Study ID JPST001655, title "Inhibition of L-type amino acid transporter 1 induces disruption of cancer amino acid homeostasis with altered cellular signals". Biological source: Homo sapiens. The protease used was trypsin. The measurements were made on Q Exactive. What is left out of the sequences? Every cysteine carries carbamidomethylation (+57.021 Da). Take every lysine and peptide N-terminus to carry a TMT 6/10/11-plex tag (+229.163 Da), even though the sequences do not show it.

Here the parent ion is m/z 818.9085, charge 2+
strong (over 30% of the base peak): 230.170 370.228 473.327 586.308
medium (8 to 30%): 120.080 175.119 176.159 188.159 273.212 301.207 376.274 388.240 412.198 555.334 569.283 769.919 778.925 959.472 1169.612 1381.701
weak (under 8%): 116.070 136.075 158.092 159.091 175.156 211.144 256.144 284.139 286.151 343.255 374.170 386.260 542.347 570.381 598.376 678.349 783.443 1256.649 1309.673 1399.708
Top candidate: AS[Phospho]PLPFEPWQR
Estimated confidence: confident
PTMs: phosphorylation on S2
Molecular formula: C71[13C]4H111N17[15N]O21P
Monoisotopic mass: 1635.8013 Da
Precursor error: +0.7 ppm
Share of listed intensity explained: 59%
Protein: Protein FAM117A (FAM117A, Q9C073)
Position in protein: 427-437
Species: Homo sapiens
Neutral mass: 1635.802 Da
Order not fixed by the main ion series: P3-L4, P5-E7, P8-Q10
Assigned peaks: imm. F 120.080, y1-NH3 158.092, imm. W 159.091, y1 175.119, tag ion 230.170, a1 273.212, y2-NH3 286.151, b1 301.207, b2-H3PO4 370.228, internal-PFE 374.170, internal-PWQ 412.198, y4-NH3 569.283, y4 586.308, p-H3PO4^2+ 769.919, y7 959.472, y9 1169.612